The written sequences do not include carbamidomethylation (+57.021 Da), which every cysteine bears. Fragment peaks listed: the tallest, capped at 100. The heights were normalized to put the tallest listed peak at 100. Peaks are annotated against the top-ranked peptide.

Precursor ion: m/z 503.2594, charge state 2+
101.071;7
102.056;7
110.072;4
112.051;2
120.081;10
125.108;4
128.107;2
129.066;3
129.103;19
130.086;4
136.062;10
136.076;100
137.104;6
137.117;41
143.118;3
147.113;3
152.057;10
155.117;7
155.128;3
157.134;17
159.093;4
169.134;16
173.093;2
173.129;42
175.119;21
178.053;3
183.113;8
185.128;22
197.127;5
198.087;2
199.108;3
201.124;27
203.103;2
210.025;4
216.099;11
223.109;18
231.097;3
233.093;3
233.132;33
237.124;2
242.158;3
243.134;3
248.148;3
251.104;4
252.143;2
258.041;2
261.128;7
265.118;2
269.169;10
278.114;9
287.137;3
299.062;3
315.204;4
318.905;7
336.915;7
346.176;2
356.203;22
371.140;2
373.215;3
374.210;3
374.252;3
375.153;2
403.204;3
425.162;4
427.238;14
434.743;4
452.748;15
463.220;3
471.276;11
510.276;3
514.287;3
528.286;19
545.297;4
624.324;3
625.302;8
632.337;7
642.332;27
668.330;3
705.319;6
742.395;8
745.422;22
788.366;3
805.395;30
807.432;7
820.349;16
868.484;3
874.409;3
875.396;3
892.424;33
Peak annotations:
  136.076 immonium Y
  137.117 y1-H2O+
  155.128 y1+
  173.093 internal-TA
  173.129 a2+
  183.113 b2-H2O+
  198.087 internal-NT-H2O
  201.124 b2+
  216.099 internal-NT
  223.109 internal-SY-CO
  233.093 internal-SY-H2O
  251.104 internal-SY
  252.143 y2-NH3+
  269.169 y2+
  278.114 internal-YN
  287.137 internal-NTA
  346.176 b3-H2O+
  356.203 y3+
  403.204 y7++
  427.238 y4+
  510.276 y5-H2O+
  528.286 y5+
  624.324 y6-H2O+
  625.302 y6-NH3+
  642.332 y6+
  788.366 y7-NH3+
  805.395 y7+
  874.409 y8-H2O+
  875.396 y8-NH3+
  892.424 y8+
What it could be:
1. LSYNTASNK(+8), 0.99
PTMs: a heavy SILAC label on K9
Elemental formula: C36[13C]6H68N10[15N]2O16
Error: +2.4 ppm
Matched intensity: 53%
Bonds covered: 8 of 8
Precursor neutral mass: 1004.504 Da

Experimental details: The sample: organism: Homo sapiens; hepatitis C virus; strain: Huh7.5; material: cell lysate streptavidin pull-down; extract: biotinylated proteins, streptavidin enrichment, in-gel trypsin digest. Cleavage enzyme: trypsin. Tandem mass spectra were obtained on Q Exactive by means of HCD fragmentation.